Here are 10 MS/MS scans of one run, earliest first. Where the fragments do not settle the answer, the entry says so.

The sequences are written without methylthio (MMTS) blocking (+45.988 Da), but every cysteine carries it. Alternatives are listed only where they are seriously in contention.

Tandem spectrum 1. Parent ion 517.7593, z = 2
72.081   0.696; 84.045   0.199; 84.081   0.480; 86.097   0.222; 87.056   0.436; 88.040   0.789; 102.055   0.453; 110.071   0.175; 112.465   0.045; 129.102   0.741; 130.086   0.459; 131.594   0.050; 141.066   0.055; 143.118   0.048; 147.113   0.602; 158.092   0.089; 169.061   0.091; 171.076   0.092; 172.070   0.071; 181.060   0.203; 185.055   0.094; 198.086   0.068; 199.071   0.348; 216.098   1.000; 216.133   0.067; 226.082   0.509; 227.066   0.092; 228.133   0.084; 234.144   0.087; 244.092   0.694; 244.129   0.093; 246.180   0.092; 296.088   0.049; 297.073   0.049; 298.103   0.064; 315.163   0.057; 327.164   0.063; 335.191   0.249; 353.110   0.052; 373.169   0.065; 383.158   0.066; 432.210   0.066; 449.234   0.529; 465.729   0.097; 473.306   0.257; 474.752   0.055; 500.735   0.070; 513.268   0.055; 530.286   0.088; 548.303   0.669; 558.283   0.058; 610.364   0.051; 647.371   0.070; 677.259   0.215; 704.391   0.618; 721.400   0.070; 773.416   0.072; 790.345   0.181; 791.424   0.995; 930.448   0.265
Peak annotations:
72.081	immonium V
84.045	immonium E-H2O
84.081	immonium K-NH3
87.056	a(1)
102.055	immonium E
129.102	y(1)-H2O
130.086	y(1)-NH3
147.113	y(1)
216.098	a(2)
216.133	y(2)-H2O
226.082	b(2)-H2O
227.066	b(2)-NH3
234.144	y(2)
244.092	b(2)
244.129	internal SGV
315.163	internal VNT
335.191	y(3)
373.169	internal ESGV
432.210	y(4)-NH3
449.234	y(4)
548.303	y(5)
647.371	y(6)
704.391	y(7)
773.416	y(8)-H2O
791.424	y(8)
Assignment: NESGVVNTSK (0.99)
Formula: C41H71N13O18
Matched intensity: 69%
Organism: Saccharomyces cerevisiae

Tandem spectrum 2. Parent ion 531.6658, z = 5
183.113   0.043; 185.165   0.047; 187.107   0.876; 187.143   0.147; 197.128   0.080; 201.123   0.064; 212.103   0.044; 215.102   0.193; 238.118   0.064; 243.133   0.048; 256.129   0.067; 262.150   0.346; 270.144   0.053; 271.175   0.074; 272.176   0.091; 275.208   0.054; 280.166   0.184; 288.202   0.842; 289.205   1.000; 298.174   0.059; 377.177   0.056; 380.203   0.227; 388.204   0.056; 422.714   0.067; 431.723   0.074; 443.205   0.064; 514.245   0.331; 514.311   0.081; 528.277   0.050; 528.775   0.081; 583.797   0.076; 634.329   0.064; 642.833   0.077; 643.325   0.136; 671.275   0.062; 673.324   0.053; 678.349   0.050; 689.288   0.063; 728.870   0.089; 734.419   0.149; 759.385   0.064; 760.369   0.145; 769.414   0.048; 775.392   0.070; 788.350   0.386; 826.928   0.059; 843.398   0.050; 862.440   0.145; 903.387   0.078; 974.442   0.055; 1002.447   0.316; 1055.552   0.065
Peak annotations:
187.107	a(2)
215.102	b(2)
275.208	y(2)
280.166	internal PVT-H2O
298.174	internal PVT
528.277	y(10)++
583.797	y(11)-NH3++
642.833	y(12)++
678.349	y(13)++
728.870	y(14)++
769.414	y(15)-H2O++
826.928	y(16)++
903.387	b(8)
1002.447	b(9)
1055.552	y(10)
Assignment: DVDDNRTSVPVTATQGSGHEDVVKK (0.90)
Formula: C109H180N34O43
Matched intensity: 29%
Organism: Saccharomyces cerevisiae

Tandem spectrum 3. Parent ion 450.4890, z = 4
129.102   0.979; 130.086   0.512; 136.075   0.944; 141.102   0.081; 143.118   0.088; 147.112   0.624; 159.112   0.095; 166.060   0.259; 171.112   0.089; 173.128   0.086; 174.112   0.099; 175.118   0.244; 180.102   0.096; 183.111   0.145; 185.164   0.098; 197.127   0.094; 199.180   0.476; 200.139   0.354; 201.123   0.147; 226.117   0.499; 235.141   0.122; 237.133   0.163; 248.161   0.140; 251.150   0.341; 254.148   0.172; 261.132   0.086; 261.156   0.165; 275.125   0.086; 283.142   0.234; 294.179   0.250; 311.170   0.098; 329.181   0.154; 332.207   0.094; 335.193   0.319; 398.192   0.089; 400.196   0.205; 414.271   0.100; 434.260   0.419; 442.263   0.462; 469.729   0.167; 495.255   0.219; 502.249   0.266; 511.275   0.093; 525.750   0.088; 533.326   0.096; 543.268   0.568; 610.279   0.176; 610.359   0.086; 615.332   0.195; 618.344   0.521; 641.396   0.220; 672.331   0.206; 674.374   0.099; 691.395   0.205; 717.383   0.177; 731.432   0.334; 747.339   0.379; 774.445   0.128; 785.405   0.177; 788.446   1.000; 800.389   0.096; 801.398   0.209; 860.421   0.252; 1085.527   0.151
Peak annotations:
129.102	y(1)-H2O
130.086	y(1)-NH3
147.112	y(1)
200.139	a(2)
294.179	y(2)
495.255	y(4)
502.249	b(4)
543.268	y(9)++
610.279	y(5)
615.332	b(5)
747.339	y(6)
860.421	y(7)
1085.527	y(9)
Assignment: NLHHLVPQLHDSNFK (0.99)
Formula: C81H123N25O22
Matched intensity: 31%
Organism: Saccharomyces cerevisiae

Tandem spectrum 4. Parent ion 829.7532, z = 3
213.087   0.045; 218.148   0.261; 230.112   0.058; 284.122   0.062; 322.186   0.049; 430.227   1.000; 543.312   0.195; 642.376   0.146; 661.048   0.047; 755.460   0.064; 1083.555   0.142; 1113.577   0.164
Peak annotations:
213.087	internal PD
218.148	y(2)
230.112	internal QT
284.122	internal PDA
430.227	y(4)
543.312	y(5)
642.376	y(6)
755.460	y(7)
1083.555	b(9)
1113.577	y(10)
Assignment: KQTQLQQNNYQNDELVIPDAK (0.90)
Formula: C106H171N31O38
Matched intensity: 96%
Organism: Saccharomyces cerevisiae

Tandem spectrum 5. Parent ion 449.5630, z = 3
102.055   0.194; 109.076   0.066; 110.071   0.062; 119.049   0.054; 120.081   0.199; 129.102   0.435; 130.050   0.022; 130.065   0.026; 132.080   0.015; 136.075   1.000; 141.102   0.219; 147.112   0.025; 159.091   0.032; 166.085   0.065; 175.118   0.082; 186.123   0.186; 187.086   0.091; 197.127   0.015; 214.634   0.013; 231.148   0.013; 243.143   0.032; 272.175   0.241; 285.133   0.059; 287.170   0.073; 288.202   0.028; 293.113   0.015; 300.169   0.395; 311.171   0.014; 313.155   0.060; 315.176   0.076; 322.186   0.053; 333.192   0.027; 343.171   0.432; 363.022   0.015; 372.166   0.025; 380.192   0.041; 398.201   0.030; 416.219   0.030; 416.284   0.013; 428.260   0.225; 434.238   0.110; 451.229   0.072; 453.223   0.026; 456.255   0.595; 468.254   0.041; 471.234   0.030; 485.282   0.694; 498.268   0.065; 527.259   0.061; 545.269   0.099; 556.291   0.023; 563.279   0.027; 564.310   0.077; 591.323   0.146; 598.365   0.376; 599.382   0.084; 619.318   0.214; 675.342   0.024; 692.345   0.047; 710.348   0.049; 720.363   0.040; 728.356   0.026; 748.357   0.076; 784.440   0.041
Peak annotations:
102.055	immonium E
120.081	immonium F
136.075	immonium Y
166.085	y(1)
287.170	internal TGK
313.155	y(2)
315.176	a(3)
333.192	internal GKF
343.171	b(3)
428.260	a(4)
434.238	internal TGKF
456.255	b(4)
498.268	y(4)
591.323	a(5)
619.318	b(5)
710.348	y(6)-H2O
720.363	a(6)
728.356	y(6)
748.357	b(6)
Assignment: RGEIYETGKFF (0.99)
Formula: C63H91N15O18
Matched intensity: 47%
Organism: Saccharomyces cerevisiae

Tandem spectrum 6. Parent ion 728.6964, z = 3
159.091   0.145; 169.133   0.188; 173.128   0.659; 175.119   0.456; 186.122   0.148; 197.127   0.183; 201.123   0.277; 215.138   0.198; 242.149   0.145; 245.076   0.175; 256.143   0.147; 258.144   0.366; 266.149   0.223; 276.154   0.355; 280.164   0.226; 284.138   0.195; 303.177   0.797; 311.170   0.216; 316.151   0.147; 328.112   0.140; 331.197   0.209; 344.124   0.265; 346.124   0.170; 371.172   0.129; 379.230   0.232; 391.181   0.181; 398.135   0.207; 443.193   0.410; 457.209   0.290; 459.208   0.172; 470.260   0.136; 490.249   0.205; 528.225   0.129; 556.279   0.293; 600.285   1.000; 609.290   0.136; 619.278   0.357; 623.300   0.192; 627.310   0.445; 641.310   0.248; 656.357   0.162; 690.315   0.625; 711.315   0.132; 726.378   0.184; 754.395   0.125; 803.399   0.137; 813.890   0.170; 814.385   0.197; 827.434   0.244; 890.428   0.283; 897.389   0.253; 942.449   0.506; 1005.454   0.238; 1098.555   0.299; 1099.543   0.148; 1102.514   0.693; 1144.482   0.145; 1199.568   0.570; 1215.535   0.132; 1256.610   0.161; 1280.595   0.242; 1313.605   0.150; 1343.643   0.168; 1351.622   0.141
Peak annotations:
173.128	a(2)
175.119	y(1)
197.127	internal TL-H2O
201.123	b(2)
215.138	internal TL
245.076	internal DE
303.177	y(2)
311.170	internal VNP
316.151	b(3)
328.112	internal DET-H2O
346.124	internal DET
459.208	internal LDET
528.225	b(5)-H2O
600.285	y(11)++
619.278	y(5)
641.310	b(6)-H2O
690.315	y(6)
754.395	b(7)-H2O
803.399	y(7)
890.428	y(8)
1005.454	y(9)
1102.514	y(10)
1199.568	y(11)
1313.605	y(12)
Assignment: SLDETLLVNPPDSLASNDQR (0.99)
Formula: C91H150N26O36
Matched intensity: 48%
Organism: Saccharomyces cerevisiae

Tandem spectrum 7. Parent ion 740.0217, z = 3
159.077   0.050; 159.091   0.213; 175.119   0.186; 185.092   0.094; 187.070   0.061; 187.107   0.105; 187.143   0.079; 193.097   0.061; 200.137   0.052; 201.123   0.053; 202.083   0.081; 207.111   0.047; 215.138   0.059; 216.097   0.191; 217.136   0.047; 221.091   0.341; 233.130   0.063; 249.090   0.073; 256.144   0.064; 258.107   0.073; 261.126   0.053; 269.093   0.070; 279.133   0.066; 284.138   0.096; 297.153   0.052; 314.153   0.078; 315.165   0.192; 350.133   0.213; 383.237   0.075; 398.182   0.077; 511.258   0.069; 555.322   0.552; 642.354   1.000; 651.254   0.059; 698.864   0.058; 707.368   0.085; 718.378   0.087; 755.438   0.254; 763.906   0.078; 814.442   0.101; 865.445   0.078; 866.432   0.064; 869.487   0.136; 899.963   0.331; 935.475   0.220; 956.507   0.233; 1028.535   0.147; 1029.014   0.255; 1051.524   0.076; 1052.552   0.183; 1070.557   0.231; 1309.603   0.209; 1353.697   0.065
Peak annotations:
159.091	immonium W
175.119	y(1)
185.092	internal SP
187.107	a(2)
201.123	internal VT
202.083	internal NS
249.090	internal TM(ox)
256.144	internal PW-CO
284.138	internal PW
297.153	internal SNI-H2O
315.165	internal SNI
398.182	internal PWN
555.322	y(5)
642.354	y(6)
755.438	y(7)
869.487	y(8)
956.507	y(9)
1052.552	y(10)-H2O
1070.557	y(10)
1353.697	y(12)
Assignment: DVTM(ox)SSLDPWNSNISPSPVR (0.90)
Formula: C94H148N26O34S
Matched intensity: 52%
Organism: Saccharomyces cerevisiae

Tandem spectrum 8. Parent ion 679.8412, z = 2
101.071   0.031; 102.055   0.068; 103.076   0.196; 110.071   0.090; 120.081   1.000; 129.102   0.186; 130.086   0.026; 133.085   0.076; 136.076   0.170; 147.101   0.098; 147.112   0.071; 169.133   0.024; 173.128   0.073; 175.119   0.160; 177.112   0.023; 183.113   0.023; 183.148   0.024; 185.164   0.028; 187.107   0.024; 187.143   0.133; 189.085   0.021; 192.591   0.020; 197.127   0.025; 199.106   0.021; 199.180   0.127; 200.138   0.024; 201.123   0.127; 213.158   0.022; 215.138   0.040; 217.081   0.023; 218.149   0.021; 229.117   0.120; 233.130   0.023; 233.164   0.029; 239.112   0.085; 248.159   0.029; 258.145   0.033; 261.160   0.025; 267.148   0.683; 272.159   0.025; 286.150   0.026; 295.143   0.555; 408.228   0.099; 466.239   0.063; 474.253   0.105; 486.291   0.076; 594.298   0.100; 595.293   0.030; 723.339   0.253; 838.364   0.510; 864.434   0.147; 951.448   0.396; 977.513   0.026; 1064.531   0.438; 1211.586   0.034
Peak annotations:
101.071	immonium Q
102.055	immonium E
120.081	immonium F
136.076	immonium Y
175.119	y(1)
201.123	internal LD-CO
229.117	internal LD
233.164	internal FL-CO
261.160	internal FL
267.148	a(2)
286.150	y(2)-NH3
295.143	b(2)
408.228	b(3)
466.239	y(3)
594.298	y(4)
723.339	y(5)
838.364	y(6)
951.448	y(7)
1064.531	y(8)
Assignment: FFLLDEQYQR (0.99)
Formula: C64H91N15O18
Matched intensity: 70%
Organism: Saccharomyces cerevisiae

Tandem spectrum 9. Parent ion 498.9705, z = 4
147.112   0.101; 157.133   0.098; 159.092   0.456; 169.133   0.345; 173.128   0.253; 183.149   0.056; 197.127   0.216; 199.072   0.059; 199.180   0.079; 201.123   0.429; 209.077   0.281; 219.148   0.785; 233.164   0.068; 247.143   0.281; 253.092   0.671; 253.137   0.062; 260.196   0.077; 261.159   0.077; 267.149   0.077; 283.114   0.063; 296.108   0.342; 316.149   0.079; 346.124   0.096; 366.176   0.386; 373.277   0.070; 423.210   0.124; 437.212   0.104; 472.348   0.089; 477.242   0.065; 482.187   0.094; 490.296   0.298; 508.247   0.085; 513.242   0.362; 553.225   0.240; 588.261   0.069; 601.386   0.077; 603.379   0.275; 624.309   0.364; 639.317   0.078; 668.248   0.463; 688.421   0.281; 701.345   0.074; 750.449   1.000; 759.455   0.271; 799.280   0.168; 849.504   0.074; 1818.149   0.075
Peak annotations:
147.112	y(1)
159.092	immonium W
253.092	b(2)
296.108	y(2)
346.124	internal PVC
366.176	b(3)
437.212	b(4)
482.187	y(3)
508.247	b(5)
553.225	y(4)
668.248	y(5)
Assignment: DHIAAGGKPVCVMDAWCK (0.99)
Formula: C84H133N23O23S5
Matched intensity: 30%
Organism: Saccharomyces cerevisiae

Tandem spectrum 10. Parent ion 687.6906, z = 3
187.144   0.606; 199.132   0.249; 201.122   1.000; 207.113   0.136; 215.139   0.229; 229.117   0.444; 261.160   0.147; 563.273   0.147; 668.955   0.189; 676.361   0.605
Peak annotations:
201.122	a(2)
229.117	b(2)
261.160	internal FI
563.273	y(5)
676.361	y(6)
Assignment: DIISFIDAYSFILQNSSK (0.60)

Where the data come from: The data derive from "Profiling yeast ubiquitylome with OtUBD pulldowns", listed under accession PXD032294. Sample organism: Saccharomyces cerevisiae. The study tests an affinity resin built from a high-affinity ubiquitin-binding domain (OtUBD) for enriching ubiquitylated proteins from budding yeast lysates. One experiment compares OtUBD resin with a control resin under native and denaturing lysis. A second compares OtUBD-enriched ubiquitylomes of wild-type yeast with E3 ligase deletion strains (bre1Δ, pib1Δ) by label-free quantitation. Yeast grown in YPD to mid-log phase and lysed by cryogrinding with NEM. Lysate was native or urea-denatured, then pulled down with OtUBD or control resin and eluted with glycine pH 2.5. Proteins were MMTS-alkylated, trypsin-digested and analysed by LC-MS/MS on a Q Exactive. Sample conditions: material: whole cell lysate, affinity pulldown eluate; medium: YPD; time: mid-exponential phase. Digest: trypsin. Instrument | Q Exactive.